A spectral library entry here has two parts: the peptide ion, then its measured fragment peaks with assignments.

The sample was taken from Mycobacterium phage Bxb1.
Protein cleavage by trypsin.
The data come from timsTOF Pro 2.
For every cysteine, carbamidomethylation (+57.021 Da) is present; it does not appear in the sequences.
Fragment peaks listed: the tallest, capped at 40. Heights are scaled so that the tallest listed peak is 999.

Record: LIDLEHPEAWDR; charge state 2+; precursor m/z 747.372
773.353, 999 <y(6)>; 721.383, 301 <b(6)>; 910.414, 260 <y(7)>; 584.327, 189 <b(5)>;
693.392, 182 <a(6)>; 342.200, 154 <b(3)>; 634.785, 154; 721.343, 132;
1267.569, 124 <y(10)>; 577.777, 115; 1039.459, 113 <y(8)>; 456.212, 106;
634.280, 106; 471.241, 96 <internal IDLE>; 547.260, 82 <y(4)>; 661.380, 82;
634.293, 77 <y(10)²⁺>; 586.786, 72; 290.144, 70 <y(2)>; 738.360, 70 <parent-H2O²⁺>;
691.328, 68; 759.574, 66; 394.202, 65; 749.369, 62;
556.336, 61 <a(5)>; 476.228, 58 <y(3)>; 963.426, 57; 646.811, 56;
739.455, 56; 612.260, 55; 654.785, 53; 239.115, 52;
380.186, 51; 530.228, 51 <y(4)-NH3>; 636.305, 51; 702.841, 49;
574.282, 45; 651.290, 44; 725.376, 44; 577.279, 43
Confidence in the match: 0.99

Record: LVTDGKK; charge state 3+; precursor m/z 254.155
447.253, 999 <y(4)>; 548.299, 955 <y(5)>; 332.226, 794 <y(3)>; 530.289, 322 <y(5)-H2O>;
283.138, 265; 514.270, 169; 429.242, 152 <y(4)-H2O>; 275.206, 119 <y(2)>;
339.159, 113; 430.226, 106 <y(4)-NH3>; 402.233, 101; 504.267, 92;
285.183, 81; 319.157, 75; 488.251, 65; 513.281, 63;
495.250, 60; 367.158, 57; 520.270, 57; 420.205, 55;
330.151, 53; 314.214, 52; 322.148, 51; 384.186, 49;
374.242, 47; 487.251, 46; 548.969, 46; 341.143, 46;
366.165, 46; 394.164, 45; 385.219, 44; 457.238, 44;
284.136, 44; 302.152, 44; 377.146, 39; 321.156, 39;
334.226, 38; 401.245, 38; 350.156, 37; 550.299, 37
Confidence in the match: 0.99